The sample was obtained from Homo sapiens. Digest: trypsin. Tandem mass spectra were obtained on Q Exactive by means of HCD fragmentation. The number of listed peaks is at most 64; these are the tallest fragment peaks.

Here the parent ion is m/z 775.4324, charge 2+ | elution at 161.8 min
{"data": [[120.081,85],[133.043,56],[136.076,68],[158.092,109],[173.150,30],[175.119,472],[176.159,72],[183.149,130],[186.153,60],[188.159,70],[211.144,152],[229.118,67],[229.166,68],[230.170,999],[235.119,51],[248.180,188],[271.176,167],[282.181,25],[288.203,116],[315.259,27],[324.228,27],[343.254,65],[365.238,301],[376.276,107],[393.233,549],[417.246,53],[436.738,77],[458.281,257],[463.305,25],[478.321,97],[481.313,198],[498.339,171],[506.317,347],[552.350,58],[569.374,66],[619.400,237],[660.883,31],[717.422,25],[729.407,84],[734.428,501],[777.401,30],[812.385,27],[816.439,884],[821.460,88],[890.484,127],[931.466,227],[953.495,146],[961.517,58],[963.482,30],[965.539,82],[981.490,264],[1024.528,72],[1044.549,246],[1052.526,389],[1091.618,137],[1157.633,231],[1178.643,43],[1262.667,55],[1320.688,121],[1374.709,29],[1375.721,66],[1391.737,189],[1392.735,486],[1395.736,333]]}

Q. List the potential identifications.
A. (tmt)-YLLDSC(cam)APLLR
Posterior probability: 99%

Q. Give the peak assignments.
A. 133.043 is imm C(cam), 136.076 is imm Y, 158.092 is y1-NH3, 175.119 is y1, 183.149 is internal PL-CO, 211.144 is internal PL, 229.118 is internal LD, 230.170 is intact tag, 271.176 is y2-NH3, 282.181 is internal APL, 288.203 is y2, 324.228 is internal PLL, 365.238 is a1, 393.233 is b1, 478.321 is a2, 481.313 is y4-NH3, 498.339 is y4, 506.317 is b2, 552.350 is y5-NH3, 569.374 is y5, 619.400 is b3, 729.407 is y6, 734.428 is b4, 816.439 is y7, 821.460 is b5, 931.466 is y8, 953.495 is a6, 963.482 is b6-H2O, 981.490 is b6, 1024.528 is a7, 1044.549 is y9, 1052.526 is b7, 1157.633 is y10, 1262.667 is b9

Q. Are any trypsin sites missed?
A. Zero.

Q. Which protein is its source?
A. Stalled ribosome sensor GCN1 (GCN1, Q92616), residues 241 to 251.

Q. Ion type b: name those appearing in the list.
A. b1, b2, b3, b4, b5, b6, b7 and b9.